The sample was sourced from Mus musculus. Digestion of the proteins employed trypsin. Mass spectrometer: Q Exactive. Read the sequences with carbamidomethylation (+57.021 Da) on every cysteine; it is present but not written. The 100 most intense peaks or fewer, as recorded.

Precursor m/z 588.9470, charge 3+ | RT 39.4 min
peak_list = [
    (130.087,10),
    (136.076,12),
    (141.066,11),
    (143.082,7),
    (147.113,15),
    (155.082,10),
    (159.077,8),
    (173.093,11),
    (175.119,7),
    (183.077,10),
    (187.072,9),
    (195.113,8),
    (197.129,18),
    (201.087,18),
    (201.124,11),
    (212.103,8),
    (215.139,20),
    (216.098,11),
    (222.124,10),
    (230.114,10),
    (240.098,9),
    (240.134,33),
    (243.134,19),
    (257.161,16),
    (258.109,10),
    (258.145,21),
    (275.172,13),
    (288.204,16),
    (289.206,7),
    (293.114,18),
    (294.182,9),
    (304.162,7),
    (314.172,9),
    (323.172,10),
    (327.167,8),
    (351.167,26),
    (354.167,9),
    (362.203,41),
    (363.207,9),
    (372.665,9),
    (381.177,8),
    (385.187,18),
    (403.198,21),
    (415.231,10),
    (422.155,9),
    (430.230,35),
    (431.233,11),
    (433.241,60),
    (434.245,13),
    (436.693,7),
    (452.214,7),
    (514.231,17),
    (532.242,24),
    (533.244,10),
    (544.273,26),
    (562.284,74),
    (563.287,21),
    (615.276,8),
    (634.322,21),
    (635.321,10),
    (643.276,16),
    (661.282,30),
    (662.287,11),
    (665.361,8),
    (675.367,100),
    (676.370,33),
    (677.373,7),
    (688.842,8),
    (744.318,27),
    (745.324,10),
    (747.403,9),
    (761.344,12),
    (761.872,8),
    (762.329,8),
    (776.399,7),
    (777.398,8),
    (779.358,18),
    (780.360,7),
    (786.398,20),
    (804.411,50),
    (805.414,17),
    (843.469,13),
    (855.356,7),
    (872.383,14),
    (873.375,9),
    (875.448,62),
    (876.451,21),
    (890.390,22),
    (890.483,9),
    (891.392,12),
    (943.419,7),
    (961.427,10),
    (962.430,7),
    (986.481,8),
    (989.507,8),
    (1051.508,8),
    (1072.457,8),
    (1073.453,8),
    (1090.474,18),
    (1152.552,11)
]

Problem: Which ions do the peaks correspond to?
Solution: 147.113 y1 +K, 275.172 y2 +Q, 362.203 y3 +S, 433.241 y4 +A, 562.284 y5 +E, 675.367 y6 +L, 804.411 y7 +E, 875.448 y8 +A, 240.134 b2 +[Gln->pyro-Glu]-QK, 403.198 b3 +Y, 532.242 b4 +E, 661.282 b5 +E, 762.329 b6 +T, 890.390 b7 +Q, 961.427 b8 +A, 1090.474 b9 +E, 130.087 y1-NH3, 257.161 y2-H2O, 258.145 y2-NH3, 173.093 y3-NH3++, 415.231 y4-H2O, 544.273 y5-H2O, 786.398 y7-H2O, 986.481 y9-NH3, 222.124 b2-H2O, 385.187 b3-H2O, 514.231 b4-H2O, 258.109 b4-NH3++, 643.276 b5-H2O, 744.318 b6-H2O, 372.665 b6-H2O++, 872.383 b7-H2O, 436.693 b7-H2O++, 943.419 b8-H2O, 1072.457 b9-H2O, 141.066 int. AS-H2O, 159.077 int. AS, 183.077 int. AE-H2O, 201.087 int. AE, 212.103 int. TQ-H2O, 215.139 int. EL-CO, 216.098 int. SQ, 230.114 int. TQ, 243.134 int. EL, 293.114 int. YE, 314.172 int. AEL, 422.155 int. YEE, 136.076 imm. Y, 363.207 y3 isotope, 434.245 y4 isotope, 533.244 b4 isotope, 563.287 y5 isotope, 662.287 b5 isotope, 676.370 y6 isotope, 677.373 y6 2nd isotope, 745.324 b6-H2O isotope, 805.414 y7 isotope, 876.451 y8 isotope, 891.392 b7 isotope, 962.430 b8 isotope, 1073.453 b9-H2O isotope

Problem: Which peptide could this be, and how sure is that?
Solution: [Gln->pyro-Glu]-QKYEETQAELEASQK - almost certain, 99%

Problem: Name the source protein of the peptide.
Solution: Myosin-4 (Myh4, Q5SX39), residues 1462 to 1476.

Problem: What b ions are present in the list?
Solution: b2, b3, b4, b5, b6, b7, b8 and b9.

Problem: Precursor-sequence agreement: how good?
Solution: The m/z should be 588.9477 in theory, so the error is -1.2 ppm.